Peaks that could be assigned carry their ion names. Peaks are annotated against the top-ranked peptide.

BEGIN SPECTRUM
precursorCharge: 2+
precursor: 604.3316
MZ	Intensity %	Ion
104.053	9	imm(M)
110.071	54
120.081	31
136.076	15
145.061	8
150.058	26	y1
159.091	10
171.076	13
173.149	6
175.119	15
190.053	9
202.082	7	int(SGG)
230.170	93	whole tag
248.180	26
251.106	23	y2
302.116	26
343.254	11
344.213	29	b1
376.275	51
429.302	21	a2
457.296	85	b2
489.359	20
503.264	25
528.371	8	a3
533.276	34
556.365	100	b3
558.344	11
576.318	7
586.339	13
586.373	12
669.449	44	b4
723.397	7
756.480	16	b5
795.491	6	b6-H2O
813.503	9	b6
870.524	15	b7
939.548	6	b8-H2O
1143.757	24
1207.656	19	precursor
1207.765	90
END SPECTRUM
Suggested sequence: [+229.1629]-NIVLSGGSTM, near certain, 99%
Modified residues: a TMT 6/10/11-plex tag on the N-terminus
Molecular formula: C48[13C]4H91N12[15N]O17S
Theoretical neutral mass: 1206.6481 Da
Mass error: +0.4 ppm
Cleavages seen: 9 of 9
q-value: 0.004
Protein match: Actin-related protein 3 (ACTR3, P61158)
Residues: 318-327
Measured neutral mass: 1206.649 Da
Specificity: one end was not made by the enzyme

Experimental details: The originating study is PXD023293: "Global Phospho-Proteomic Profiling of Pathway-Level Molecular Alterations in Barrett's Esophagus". Material from Homo sapiens was analysed. The sample: material: esophageal biopsy; multiplexed: Barrett's esophagus, paired adjacent normal and non-Barrett's control biopsies. Cleavage enzyme: trypsin. Analysis was carried out on Q Exactive HF-X. The peak lists were processed by MaxQuant, which moves fragments of known charge to their 1+ m/z.